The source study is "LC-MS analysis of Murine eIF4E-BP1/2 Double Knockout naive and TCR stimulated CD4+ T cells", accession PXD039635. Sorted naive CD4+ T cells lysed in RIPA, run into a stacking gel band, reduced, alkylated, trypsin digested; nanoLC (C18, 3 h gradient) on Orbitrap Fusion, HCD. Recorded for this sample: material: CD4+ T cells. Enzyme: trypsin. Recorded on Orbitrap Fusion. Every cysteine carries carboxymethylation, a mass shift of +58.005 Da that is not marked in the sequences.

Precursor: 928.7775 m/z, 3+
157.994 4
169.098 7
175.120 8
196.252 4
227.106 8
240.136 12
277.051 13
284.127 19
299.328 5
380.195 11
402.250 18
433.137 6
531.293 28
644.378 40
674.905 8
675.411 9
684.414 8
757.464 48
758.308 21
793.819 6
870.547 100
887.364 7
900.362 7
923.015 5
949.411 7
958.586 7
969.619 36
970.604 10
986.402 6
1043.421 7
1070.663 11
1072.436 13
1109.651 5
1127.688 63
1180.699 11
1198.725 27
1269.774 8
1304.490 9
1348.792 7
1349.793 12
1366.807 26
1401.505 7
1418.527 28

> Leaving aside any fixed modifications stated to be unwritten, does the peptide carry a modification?
No modifications to list.

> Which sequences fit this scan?
DCVGPEVENACANPAAGTVILLENLR
Match probability: 99%

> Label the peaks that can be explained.
175.120 y1, 402.250 y3, 531.293 y4, 644.378 y5, 757.464 y6, 870.547 y7, 969.619 y8, 1070.663 y9, 1127.688 y10, 1198.725 y11, 1269.774 y12, 1366.807 y13, 277.051 b2, 433.137 b4, 758.308 b7, 1072.436 b10, 1304.490 b12, 1418.527 b13, 1348.792 y13-18, 1349.793 y13-17, 674.905 y13-18^2, 1401.505 b13-17, 169.098 int PA, 227.106 int PE, 240.136 int PAA, 284.127 int GPE, 675.411 y13-18^2 isotope

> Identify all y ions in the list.
y1, y3, y4, y5, y6, y7, y8, y9, y10, y11, y12 and y13.

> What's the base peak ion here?
The annotation at m/z 870.547 is y7, which stands for the last 7 residues (ILLENLR), charge 1+.